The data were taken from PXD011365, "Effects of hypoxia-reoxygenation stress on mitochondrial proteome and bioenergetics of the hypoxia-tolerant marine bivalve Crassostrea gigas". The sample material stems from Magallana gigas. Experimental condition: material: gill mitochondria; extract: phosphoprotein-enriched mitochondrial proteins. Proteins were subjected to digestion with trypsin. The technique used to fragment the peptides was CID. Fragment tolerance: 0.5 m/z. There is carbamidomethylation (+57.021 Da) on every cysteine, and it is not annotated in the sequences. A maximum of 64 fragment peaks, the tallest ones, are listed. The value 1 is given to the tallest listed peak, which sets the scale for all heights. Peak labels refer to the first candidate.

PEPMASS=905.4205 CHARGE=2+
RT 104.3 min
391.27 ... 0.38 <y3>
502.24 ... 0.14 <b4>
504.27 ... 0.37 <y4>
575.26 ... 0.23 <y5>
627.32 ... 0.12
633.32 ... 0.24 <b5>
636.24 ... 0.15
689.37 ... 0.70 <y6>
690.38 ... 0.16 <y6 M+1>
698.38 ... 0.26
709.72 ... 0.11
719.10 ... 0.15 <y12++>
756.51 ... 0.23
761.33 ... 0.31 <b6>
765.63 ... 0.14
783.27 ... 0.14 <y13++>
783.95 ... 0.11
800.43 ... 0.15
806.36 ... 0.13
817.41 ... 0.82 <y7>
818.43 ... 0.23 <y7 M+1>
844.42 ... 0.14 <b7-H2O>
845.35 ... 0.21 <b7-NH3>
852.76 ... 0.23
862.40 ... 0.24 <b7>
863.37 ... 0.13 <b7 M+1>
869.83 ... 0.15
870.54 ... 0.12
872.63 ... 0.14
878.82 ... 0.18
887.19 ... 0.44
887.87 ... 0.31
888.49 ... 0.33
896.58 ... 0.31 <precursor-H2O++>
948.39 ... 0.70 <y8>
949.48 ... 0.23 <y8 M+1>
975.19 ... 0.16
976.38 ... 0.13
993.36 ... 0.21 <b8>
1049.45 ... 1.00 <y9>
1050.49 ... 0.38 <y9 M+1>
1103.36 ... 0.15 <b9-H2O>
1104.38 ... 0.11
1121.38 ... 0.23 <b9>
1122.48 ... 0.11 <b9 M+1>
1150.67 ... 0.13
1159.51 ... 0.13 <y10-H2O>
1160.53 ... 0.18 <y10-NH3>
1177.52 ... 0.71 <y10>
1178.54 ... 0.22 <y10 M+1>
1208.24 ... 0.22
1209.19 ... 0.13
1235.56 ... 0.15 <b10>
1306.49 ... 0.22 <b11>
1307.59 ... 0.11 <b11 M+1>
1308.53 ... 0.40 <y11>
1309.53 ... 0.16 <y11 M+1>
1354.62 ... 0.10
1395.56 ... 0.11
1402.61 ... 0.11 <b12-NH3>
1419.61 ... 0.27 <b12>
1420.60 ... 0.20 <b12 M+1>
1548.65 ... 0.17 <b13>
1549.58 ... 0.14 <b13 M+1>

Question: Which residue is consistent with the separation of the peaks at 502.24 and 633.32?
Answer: The observed gap, 131.08, agrees with the residue mass of methionine (M), 131.04.

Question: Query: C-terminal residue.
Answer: Arginine, i.e. R.

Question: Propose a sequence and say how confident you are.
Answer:
1. LMEQMQTMQNALESR (99%)

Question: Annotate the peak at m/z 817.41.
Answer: The ion at m/z 817.41 is y7, corresponding to the last 7 residues (QNALESR), charge 1+.

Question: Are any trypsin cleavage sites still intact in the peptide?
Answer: There are none.

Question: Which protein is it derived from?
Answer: Chloride channel CLIC-like protein 1 (A0A8W8K3R4), residues 403 to 417; number of other genes with the same peptide: 2.

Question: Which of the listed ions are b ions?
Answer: b4, b5, b6, b7, b8, b9, b10, b11, b12 and b13.